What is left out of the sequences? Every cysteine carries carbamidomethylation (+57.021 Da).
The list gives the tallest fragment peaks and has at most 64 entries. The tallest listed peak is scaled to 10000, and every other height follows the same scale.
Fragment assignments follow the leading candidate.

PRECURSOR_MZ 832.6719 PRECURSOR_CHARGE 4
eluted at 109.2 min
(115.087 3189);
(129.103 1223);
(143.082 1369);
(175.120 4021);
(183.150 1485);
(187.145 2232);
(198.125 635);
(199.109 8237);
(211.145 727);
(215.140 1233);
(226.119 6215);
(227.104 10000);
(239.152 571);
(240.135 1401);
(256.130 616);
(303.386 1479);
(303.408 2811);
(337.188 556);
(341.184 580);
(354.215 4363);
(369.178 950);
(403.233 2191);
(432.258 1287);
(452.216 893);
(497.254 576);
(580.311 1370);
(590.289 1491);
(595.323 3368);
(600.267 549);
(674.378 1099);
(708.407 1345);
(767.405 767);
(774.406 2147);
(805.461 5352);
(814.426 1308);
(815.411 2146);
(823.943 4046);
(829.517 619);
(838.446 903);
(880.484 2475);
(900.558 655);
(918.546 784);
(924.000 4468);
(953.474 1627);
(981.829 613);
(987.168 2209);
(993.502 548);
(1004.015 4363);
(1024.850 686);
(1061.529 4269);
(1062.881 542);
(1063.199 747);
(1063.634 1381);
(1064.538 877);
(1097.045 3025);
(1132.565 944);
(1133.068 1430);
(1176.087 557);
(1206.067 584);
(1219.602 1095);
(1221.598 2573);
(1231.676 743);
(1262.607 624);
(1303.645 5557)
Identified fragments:
175.120  y1 +R
432.258  y4 +GSL
595.323  y5 +Y
708.407  y6 +I
805.461  y7 +P
403.233  y7++
918.546  y8 +L
1231.676  y11 +PSE
774.406  y13++ +CR
823.943  y14++ +V
880.484  y15++ +L
924.000  y16++ +S
1004.015  y17++ +C
1061.529  y18++ +D
1097.045  y19++ +A
1132.565  y20++ +A
1176.087  y21++ +S
1219.602  y22++ +S
1303.645  y24++ +PA
987.168  y27+++ +PQK
143.082  b2 +AA
240.135  b3 +P
369.178  b4 +E
1064.538  b11
115.087  a2
341.184  a4
183.150  internal LP-CO
198.125  internal PQ-CO
199.109  internal PE-CO
211.145  internal LP
226.119  internal PQ
227.104  internal PE
256.130  internal PAS
354.215  internal PQK
452.216  internal PEPQ
580.311  internal PEPQK
1133.068  y20++ isotope
Best hit: AAPEPQKPASSAADCSLVCRPSELPIYGSLR
Confidence: 99%
Modifications: only the fixed ones
Backbone bonds with an ion: 21 of 30
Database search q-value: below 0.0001
Neutral mass: 3326.658 Da
Order taken from the database: P5-K7, P8-A9, C19-R20, P21-E23, G28-L30

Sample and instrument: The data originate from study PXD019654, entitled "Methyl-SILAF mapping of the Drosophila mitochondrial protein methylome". Derived from Drosophila melanogaster. Proteolytic enzyme: trypsin. How were the ions fragmented? By HCD.